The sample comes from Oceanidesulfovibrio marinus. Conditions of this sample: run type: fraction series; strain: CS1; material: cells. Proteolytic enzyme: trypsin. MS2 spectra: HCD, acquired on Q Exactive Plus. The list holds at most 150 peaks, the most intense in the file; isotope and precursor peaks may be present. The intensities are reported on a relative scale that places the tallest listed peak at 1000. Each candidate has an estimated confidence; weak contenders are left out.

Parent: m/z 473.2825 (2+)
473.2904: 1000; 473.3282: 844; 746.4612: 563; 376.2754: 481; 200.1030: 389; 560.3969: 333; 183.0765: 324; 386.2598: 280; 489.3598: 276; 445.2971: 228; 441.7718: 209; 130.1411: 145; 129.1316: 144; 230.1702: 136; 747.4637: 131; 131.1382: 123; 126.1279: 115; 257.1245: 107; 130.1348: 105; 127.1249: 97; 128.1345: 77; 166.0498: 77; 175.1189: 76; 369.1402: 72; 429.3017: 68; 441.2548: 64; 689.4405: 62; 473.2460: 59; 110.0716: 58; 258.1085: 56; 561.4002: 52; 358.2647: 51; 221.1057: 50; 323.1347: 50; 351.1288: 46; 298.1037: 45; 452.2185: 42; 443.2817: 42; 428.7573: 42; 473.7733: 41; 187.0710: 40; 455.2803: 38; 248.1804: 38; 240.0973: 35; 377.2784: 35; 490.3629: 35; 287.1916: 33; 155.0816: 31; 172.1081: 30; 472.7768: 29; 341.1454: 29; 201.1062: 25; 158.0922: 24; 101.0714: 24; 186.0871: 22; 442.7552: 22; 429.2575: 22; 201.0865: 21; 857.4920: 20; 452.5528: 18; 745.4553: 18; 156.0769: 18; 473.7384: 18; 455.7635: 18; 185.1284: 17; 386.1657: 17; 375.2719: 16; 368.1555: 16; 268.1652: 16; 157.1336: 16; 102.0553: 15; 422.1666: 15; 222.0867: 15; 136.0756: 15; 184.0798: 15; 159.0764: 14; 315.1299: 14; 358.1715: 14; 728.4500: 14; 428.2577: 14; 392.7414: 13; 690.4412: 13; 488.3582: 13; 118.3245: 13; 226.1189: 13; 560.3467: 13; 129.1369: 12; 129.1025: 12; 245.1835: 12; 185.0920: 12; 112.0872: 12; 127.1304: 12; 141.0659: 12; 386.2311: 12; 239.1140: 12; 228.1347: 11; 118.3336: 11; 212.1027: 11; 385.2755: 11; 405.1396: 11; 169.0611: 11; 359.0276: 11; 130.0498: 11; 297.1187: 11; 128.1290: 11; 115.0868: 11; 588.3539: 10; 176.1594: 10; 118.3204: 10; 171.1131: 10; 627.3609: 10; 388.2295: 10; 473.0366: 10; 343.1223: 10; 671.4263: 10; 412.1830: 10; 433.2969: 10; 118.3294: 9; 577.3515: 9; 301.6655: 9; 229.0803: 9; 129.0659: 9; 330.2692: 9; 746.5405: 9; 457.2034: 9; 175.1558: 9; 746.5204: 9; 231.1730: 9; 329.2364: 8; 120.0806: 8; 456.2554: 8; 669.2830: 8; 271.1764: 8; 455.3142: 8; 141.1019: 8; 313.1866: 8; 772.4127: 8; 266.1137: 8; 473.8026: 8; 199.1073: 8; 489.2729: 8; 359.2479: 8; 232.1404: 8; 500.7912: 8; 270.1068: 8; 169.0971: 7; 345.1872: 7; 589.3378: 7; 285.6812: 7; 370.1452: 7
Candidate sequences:
1. AQGEALK(tmt) (prob. 95%)
Precursor error: +1.1 ppm
Explained intensity: 51%
Protein: ATP synthase subunit b (atpF, A0A6P1ZK30)
Location: 117-123
Protein's organism: Oceanidesulfovibrio marinus
Order not fixed by the main ion series: A1-Q2
Annotated peaks:
746.4612 y5
376.2754 y1
200.1030 b2
560.3969 y3
183.0765 b2-NH3
489.3598 y2
130.1411 reporter ion
129.1316 reporter ion
230.1702 whole tag
747.4637 y5 isotope
131.1382 reporter ion
126.1279 reporter ion
257.1245 b3
130.1348 reporter ion
127.1249 reporter ion
128.1345 reporter ion
369.1402 b4-NH3
689.4405 y4
258.1085 internal-GEA
561.4002 y3 isotope
358.2647 y1-H2O
428.7573 y6-H2O^2
187.0710 internal-GE
240.0973 b3-NH3
377.2784 y1 isotope
490.3629 y2 isotope
172.1081 a2
201.1062 b2 isotope
158.0922 internal-QG-CO
101.0714 Q immonium
186.0871 internal-QG
429.2575 y6-H2O^2 isotope
201.0865 internal-EA
857.4920 y6-NH3
185.1284 internal-AL
386.1657 b4
368.1555 b4-H2O
157.1336 internal-AL-CO
102.0553 E immonium
184.0798 b2-NH3 isotope
159.0764 internal-GE-CO
315.1299 internal-QGE
358.1715 a4
728.4500 y5-H2O
690.4412 y4 isotope
129.1369 reporter ion
127.1304 reporter ion
239.1140 b3-H2O
169.0611 internal-GE-H2O
297.1187 internal-QGE-H2O
128.1290 reporter ion
671.4263 y4-H2O
457.2034 b5
231.1730 whole tag isotope
359.2479 y1-NH3
370.1452 b4-NH3 isotope